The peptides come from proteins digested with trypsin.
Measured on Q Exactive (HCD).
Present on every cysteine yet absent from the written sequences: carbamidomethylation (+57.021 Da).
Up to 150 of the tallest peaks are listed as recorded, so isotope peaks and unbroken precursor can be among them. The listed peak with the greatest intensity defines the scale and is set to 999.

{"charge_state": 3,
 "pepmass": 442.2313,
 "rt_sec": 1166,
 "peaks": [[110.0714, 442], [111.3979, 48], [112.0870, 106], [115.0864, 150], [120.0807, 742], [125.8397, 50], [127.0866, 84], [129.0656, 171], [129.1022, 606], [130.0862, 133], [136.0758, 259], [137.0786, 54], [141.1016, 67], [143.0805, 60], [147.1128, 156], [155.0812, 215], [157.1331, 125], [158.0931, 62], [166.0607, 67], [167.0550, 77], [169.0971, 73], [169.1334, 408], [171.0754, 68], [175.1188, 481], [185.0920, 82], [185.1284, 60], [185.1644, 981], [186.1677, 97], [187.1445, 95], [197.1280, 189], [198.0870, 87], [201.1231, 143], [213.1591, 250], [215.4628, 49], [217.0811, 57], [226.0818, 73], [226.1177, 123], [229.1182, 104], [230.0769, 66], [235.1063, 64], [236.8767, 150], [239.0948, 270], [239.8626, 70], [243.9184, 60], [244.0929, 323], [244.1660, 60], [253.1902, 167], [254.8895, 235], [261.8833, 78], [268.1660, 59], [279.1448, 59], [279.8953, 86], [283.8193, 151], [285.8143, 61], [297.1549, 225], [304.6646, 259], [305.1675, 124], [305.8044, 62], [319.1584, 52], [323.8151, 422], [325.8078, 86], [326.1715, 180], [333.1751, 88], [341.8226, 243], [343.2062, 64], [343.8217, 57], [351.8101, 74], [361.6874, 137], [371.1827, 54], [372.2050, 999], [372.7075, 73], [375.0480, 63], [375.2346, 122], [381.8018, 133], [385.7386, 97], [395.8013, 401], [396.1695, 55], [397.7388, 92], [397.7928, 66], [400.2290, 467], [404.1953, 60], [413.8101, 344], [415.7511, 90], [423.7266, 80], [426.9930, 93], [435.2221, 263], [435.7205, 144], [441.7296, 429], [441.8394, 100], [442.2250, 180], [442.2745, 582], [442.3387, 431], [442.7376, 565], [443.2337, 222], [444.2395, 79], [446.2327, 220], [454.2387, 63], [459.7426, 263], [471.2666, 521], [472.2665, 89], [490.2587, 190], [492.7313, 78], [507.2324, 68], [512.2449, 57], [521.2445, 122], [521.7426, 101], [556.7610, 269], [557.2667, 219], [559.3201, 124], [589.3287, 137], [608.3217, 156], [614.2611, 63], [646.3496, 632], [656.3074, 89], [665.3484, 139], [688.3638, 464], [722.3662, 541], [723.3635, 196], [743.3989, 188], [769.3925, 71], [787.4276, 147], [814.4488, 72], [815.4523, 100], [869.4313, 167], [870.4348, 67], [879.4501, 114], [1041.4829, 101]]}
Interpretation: VIAGDFGGHAGPAR [very strong, 99%]
Molecular formula: C58H89N19O17 | Theoretical neutral mass: 1323.6684 Da | Precursor mass error: +2.8 ppm | Backbone bonds with an ion: 11 of 13 | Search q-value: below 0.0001 | Observed mass: 1323.672 Da | Residues whose order the peaks leave open: V1-I2, P12-A13
Identified fragments: 185.1644 a2 | 120.0807 F immonium | 722.3662 y8 | 471.2666 y5 | 175.1188 y1 | 400.2290 y4 | 110.0714 H immonium | 244.0929 int AGD | 556.7610 y12++ | 435.2221 y9++ | 304.6646 y6++ | 213.1591 b2 | 297.1549 int AGPA | 557.2667 y12++ M+1 | 723.3635 y8 M+1 | 442.2250 precursor+++ | 869.4313 y9 | 608.3217 y6 | 435.7205 y9++ M+1 | 665.3484 y7 | 361.6874 y8++ | 305.1675 y6++ M+1 | 226.1177 int AGP | 521.2445 y11++ | 112.0870 R-NH3 immonium | 1041.4829 y11 | 521.7426 y11++ M+1 | 186.1677 a2 M+1 | 472.2665 y5 M+1 | 333.1751 y7++ | 492.7313 y10++ | 870.4348 y9 M+1 | 343.2062 y3 | 454.2387 y5-NH3 | 158.0931 y1-NH3 | 512.2449 y11-H2O++